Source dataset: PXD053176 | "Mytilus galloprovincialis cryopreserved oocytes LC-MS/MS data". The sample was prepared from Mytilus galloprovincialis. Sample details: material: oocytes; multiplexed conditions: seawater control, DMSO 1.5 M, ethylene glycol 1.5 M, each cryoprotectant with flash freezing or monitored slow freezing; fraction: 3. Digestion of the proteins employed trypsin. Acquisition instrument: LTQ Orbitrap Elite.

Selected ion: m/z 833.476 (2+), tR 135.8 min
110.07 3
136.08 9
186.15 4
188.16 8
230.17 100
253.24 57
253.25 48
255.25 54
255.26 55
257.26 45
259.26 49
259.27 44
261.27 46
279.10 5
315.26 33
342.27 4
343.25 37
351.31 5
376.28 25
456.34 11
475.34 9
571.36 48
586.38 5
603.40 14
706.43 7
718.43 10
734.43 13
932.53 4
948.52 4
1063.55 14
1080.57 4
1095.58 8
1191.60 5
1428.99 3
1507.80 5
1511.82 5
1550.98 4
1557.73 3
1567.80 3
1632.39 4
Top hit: (tmt)-IIDYVDDQVK(tmt)
Match confidence: near certain
Formula: C70[13C]8H126N14[15N]2O23 | Calculated mass: 1664.9391 Da | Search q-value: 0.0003 | Neutral mass: 1664.937 Da
Fragment ions: [(136.08, "immonium Y"), (230.17, "cleaved tag"), (315.26, "a1"), (343.25, "b1"), (376.28, "y1"), (456.34, "b2"), (475.34, "y2"), (571.36, "b3"), (586.38, "y3-17"), (603.40, "y3"), (706.43, "a4"), (718.43, "y4"), (734.43, "b4"), (932.53, "y6"), (948.52, "b6"), (1063.55, "b7"), (1095.58, "y7")]